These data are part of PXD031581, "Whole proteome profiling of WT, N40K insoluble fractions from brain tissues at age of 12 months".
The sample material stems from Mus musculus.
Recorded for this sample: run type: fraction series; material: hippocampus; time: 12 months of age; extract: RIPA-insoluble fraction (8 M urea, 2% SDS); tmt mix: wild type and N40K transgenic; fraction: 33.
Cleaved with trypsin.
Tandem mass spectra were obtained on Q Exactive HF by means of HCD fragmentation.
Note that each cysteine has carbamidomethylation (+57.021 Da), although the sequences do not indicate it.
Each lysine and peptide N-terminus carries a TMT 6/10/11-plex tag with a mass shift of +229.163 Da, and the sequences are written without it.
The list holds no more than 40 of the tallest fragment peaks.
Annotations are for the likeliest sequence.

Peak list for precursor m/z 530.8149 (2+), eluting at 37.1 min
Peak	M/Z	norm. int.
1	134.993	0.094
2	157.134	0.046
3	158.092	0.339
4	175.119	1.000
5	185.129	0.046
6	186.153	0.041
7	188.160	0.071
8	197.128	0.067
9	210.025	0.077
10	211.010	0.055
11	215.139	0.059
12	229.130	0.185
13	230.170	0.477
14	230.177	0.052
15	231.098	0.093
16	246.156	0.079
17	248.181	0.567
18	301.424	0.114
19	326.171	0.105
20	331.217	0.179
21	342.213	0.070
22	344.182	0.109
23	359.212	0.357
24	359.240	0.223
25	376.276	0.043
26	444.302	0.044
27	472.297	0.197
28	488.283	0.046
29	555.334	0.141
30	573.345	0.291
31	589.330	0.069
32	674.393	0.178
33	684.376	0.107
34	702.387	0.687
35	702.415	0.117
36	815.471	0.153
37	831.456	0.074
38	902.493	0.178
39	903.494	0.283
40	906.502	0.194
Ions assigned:
175.119 y1 +R
246.156 y2 +A
359.240 y3 +L
488.283 y4 +E
589.330 y5 +T
702.415 y6 +L
359.212 b1 +E
472.297 b2 +L
573.345 b3 +T
702.387 b4 +E
815.471 b5 +L
158.092 y1-NH3
229.130 y2-NH3
342.213 y3-NH3
555.334 b3-H2O
684.376 b4-H2O
331.217 a1
444.302 a2
674.393 a4
157.134 internal LA-CO
185.129 internal LA
197.128 internal LT-H2O
215.139 internal LT
231.098 internal TE
326.171 internal LTE-H2O
344.182 internal LTE
230.170 whole tag
Possible identities:
1. ELTELAR (high)
PTMs: only the fixed ones | Molecular formula: C43[13C]4H82N11[15N]O15 | Bond coverage: 6 of 6 | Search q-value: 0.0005 | From protein: Fatty acid CoA ligase Acsl3 (Acsl3, Q9CZW4) | Location: 631-637 | Taxon: Mus musculus | Precursor neutral mass: 1059.615 Da